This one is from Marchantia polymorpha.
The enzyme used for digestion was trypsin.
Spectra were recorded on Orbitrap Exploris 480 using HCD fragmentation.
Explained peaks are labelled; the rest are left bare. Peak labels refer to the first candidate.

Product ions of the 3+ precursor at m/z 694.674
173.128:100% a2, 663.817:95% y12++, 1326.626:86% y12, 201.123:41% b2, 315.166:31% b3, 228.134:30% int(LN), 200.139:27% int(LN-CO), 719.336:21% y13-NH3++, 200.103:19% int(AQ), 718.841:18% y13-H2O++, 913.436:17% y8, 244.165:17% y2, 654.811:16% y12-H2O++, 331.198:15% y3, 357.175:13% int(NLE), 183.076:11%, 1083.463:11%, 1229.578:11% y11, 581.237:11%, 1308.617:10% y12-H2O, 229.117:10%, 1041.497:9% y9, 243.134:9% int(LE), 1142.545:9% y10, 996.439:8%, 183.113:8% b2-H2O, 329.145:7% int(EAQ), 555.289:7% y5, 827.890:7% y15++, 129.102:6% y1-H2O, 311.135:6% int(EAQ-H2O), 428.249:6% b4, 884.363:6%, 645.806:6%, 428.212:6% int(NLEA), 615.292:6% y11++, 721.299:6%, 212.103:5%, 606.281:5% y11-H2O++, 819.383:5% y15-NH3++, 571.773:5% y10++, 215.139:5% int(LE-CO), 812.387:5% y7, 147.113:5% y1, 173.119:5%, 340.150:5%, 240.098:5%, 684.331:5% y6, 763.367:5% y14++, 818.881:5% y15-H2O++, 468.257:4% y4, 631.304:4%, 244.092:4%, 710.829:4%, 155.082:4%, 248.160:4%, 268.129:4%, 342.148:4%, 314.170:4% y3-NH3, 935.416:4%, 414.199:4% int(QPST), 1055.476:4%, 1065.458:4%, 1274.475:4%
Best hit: SLNLEAQPSTQTQESHSPK (0.99)
Modified residues: none
Molecular formula: C86H140N26O34
Matched intensity: 84%
Backbone bonds with an ion: 16 of 18
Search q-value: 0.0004
Source protein: ABC transporter B family member 20 (AXG93_4542s1500, A0A176W0R0)
Location: 751-769
Precursor neutral mass: 2081.000 Da